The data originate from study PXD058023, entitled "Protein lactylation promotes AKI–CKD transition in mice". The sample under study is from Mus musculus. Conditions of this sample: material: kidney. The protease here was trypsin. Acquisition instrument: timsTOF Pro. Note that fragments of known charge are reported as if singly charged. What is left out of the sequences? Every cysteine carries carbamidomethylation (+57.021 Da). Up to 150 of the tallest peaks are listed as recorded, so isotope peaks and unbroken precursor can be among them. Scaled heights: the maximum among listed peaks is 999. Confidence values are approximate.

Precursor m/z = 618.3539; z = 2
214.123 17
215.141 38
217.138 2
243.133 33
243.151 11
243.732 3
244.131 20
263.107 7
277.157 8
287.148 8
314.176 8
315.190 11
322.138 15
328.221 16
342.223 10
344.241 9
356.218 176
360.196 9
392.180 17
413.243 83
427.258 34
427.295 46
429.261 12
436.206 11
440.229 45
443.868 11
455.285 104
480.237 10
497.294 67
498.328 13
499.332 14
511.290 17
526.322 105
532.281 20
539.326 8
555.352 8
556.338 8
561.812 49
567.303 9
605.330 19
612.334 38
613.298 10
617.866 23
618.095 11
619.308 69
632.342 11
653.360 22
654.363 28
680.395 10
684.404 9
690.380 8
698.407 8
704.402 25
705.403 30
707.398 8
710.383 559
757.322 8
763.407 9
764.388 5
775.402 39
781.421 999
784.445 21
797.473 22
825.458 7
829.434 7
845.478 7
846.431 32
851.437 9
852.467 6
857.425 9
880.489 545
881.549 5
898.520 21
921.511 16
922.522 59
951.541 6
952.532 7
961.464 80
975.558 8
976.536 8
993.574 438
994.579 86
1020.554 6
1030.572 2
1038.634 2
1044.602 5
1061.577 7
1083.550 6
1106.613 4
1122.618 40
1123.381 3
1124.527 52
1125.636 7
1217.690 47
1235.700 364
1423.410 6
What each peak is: y4 = 653.360; y5 = 710.383; y6 = 781.421; y7 = 880.489; y8 = 993.574; y8²⁺ = 497.294; y9 = 1122.618; y9²⁺ = 561.812; b2 = 243.133; b3 = 356.218; b4 = 455.285; b5 = 526.322; b7 = 797.473; b8 = 898.520; b9 = 1061.577; y6-H2O = 763.407; y6-NH3 = 764.388; y8-H2O = 975.558; y8-NH3 = 976.536; a2 = 215.141; a3 = 328.221; a4 = 427.295; a5 = 498.328; precursor = 1235.700; y8 iso1 = 994.579
First choice: LELVAGK(hib)TYR - 0.90
Error: +0.9 ppm
Share of listed intensity explained: 76%
Backbone bonds with an ion: 9 of 9
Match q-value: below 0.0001
Source protein: CDGSH iron-sulfur domain-containing protein 3, mitochondrial (Cisd3, B1AR13)
Residues: 59-68
Precursor neutral mass: 1234.693 Da
Order not shown by the fragments: none